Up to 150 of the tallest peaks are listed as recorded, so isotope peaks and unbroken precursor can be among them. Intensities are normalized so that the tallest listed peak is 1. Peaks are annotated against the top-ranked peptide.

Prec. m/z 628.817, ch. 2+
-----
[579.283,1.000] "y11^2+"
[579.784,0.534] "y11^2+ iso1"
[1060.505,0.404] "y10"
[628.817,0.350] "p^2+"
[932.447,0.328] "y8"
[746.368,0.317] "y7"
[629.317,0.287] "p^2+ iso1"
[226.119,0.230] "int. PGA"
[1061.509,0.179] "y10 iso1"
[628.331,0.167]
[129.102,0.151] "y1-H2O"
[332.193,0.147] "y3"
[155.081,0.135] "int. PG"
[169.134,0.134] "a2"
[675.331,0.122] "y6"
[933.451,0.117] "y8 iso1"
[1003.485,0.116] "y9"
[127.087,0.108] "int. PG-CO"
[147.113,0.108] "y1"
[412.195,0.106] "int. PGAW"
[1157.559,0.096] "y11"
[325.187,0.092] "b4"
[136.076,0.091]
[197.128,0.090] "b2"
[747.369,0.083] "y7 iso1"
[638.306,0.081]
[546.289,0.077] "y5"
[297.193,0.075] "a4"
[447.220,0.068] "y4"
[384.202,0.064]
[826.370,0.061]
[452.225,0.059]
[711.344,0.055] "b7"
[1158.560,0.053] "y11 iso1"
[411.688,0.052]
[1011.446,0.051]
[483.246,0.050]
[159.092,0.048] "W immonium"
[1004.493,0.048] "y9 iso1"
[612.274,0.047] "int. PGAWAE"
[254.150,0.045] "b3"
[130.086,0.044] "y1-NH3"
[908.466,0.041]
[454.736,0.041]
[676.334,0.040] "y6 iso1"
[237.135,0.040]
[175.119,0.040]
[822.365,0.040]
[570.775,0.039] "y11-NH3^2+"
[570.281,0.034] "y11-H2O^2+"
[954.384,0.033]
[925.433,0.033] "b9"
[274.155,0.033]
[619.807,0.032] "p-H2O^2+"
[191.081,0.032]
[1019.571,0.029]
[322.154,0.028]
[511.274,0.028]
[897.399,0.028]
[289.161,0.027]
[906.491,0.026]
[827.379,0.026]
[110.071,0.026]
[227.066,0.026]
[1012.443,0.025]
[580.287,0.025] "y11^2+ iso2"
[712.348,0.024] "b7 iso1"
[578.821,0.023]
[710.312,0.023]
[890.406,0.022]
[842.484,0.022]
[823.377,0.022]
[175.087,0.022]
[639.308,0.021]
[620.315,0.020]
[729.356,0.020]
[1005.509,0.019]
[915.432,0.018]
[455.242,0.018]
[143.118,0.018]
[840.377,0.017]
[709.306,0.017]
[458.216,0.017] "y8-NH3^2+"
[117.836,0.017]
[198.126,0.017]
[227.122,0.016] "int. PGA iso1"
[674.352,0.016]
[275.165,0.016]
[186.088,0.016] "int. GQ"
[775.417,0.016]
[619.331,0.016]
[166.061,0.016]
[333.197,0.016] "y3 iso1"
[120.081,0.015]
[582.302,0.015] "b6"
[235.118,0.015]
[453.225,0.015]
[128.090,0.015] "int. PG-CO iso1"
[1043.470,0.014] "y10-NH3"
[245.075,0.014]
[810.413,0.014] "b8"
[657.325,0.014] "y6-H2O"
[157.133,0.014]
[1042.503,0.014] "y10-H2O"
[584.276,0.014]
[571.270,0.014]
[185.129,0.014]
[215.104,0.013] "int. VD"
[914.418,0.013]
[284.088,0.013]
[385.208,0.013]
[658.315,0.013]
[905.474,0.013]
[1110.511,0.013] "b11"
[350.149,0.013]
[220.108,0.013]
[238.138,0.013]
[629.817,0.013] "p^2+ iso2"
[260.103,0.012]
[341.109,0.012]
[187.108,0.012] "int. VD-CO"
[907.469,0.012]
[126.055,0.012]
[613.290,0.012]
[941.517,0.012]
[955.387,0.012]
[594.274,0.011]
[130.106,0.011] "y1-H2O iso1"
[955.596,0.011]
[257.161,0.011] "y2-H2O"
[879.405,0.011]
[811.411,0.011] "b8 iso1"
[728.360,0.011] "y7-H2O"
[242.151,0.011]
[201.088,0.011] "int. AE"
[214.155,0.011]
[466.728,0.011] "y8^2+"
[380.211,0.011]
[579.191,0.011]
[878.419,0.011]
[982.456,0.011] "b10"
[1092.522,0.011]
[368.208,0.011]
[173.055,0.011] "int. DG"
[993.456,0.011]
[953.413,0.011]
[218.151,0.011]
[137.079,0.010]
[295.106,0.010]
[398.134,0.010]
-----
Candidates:
1) VPGAWAEVDGQK: 0.99
PTMs: none | Chemical formula: C56H85N15O18 | Monoisotopic mass: 1255.6197 Da | Backbone bonds with an ion: 11 of 11 | Order taken from the database: none

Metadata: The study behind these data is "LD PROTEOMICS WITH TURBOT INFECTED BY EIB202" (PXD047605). The sample material stems from Scophthalmus maximus. The sample: material: liver lipid droplets; time: 48 hours post-injection; treatment: PBS injection (control). Proteins were subjected to digestion with trypsin. Peptides were fragmented with HCD and the spectra were recorded on Q Exactive HF.